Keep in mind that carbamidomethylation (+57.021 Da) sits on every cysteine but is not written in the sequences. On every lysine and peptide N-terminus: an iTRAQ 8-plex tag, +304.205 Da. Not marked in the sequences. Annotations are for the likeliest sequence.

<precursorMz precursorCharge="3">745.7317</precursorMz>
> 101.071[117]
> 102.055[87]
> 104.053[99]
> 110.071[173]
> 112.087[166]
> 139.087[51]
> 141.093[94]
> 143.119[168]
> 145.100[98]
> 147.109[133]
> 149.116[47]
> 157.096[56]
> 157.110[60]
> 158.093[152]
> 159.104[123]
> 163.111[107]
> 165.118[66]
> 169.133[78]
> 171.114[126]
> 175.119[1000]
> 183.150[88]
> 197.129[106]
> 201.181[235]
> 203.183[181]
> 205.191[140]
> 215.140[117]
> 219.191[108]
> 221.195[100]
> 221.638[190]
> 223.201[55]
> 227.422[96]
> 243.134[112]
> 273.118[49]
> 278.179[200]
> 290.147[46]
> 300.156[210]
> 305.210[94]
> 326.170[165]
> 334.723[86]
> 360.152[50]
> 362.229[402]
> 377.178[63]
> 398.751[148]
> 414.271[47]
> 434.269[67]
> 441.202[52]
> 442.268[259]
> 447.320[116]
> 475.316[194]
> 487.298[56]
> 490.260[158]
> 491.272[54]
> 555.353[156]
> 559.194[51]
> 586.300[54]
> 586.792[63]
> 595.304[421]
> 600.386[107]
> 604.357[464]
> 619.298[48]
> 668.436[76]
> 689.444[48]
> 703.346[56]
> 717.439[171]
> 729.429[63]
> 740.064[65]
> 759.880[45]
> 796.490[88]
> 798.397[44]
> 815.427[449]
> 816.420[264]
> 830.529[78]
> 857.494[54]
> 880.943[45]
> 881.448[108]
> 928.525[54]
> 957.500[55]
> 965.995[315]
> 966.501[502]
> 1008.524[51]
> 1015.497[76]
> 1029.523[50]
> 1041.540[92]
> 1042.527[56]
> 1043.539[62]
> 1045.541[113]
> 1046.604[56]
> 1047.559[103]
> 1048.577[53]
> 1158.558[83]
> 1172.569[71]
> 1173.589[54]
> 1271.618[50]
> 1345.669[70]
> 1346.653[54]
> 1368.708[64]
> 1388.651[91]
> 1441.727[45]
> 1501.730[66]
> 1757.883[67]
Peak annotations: 175.119: y1 +R, 290.147: y2 +D, 377.178: y3 +S, 490.260: y4 +L, 619.298: y5 +E, 815.427: y7 +PV, 595.304: y10(2+) +MSR, 703.346: y12(2+) +TD, 759.880: y13(2+) +L, 816.420: y14(2+) +I, 880.943: y15(2+) +E, 362.229: b1 +G, 475.316: b2 +I, 604.357: b3 +E, 717.439: b4 +I, 830.529: b5 +L, 1046.604: b7 +TD, 158.093: y1-NH3, 273.118: y2-NH3, 360.152: y3-NH3, 798.397: y7-NH3, 1041.540: y9-NH3, 1172.569: y10-NH3, 586.300: y10-H2O(2+), 586.792: y10-NH3(2+), 1388.651: y12-NH3, 1501.730: y13-NH3, 447.320: a2, 689.444: a4, 740.064: parent-NH3(3+), 169.133: int(PV-CO), 197.129: int(PV), 215.140: int(LT), 243.134: int(IE), 326.170: int(PVE), 102.055: E immonium, 104.053: M immonium, 112.087: R-NH3 immonium, 305.210: intact tag
Call: GIEILTDMSRPVELSDR
Estimated confidence: very high
Competing matches: n/a
Elemental formula: C88[13C]7H163N26[15N]O32S
Monoisotopic mass: 2234.1883 Da
Precursor mass error: -6.7 ppm
Share of listed intensity explained: 48%
Cleavages seen: 12 of 16
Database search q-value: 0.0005
Observed mass: 2234.173 Da
Probable second peptide in the scan: HLLQAPLDDAQEILQAR, 3+, precursor 745.74. Ions: 487.298: y4, 555.353: b2, 668.436: b3, 796.490: b4, 1043.539: y9, 1368.708: y12

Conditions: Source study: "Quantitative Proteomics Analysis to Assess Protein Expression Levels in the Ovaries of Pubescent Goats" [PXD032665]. Organism(s): Capra hircus. Conditions of this sample: strain: Anhui white goat; material: ovary; itraq mix: prepubertal and pubertal ovaries. The peptides come from proteins digested with trypsin. Measured on Q Exactive HF.